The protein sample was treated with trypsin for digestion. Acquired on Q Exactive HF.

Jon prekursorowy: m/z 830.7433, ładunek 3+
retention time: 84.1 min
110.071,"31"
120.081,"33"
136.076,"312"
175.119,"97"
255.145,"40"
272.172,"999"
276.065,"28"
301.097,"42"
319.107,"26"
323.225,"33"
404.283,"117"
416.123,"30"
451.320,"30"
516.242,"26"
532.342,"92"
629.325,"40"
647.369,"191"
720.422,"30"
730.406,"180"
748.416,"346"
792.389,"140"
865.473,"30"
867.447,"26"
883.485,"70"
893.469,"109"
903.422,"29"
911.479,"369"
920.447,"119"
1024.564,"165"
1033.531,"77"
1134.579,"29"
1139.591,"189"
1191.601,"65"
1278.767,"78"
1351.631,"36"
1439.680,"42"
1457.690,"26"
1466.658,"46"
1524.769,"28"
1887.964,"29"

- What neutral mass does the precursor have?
  2489.208 Da; that is (m/z − 1.00728) times 3.

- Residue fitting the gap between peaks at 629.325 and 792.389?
  Here the gap is 163.064, a match for tyrosine (Y) with its residue mass of 163.063.

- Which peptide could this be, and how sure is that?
  [+304.2071]-VQDTYLDC[+57.0215]GTLQYLEDPR
Chance of being right: 99%

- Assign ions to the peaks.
  imm(Y) (136.076), y1 (175.119), y2-NH3 (255.145), y2 (272.172), int. DC[+57.0215] (276.065), int. C[+57.0215]GT-H2O (301.097), int. C[+57.0215]GT (319.107), b1 (404.283), y4 (516.242), b2 (532.342), y5 (629.325), b3 (647.369), a4 (720.422), b4-H2O (730.406), b4 (748.416), y6 (792.389), a5 (883.485), b5-H2O (893.469), y7-NH3 (903.422), b5 (911.479), y7 (920.447), b6 (1024.564), y8 (1033.531), y9 (1134.579), b7 (1139.591), y10 (1191.601), y11 (1351.631), b10-H2O (1439.680), b10 (1457.690), y12 (1466.658)

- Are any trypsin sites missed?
  Zero missed sites.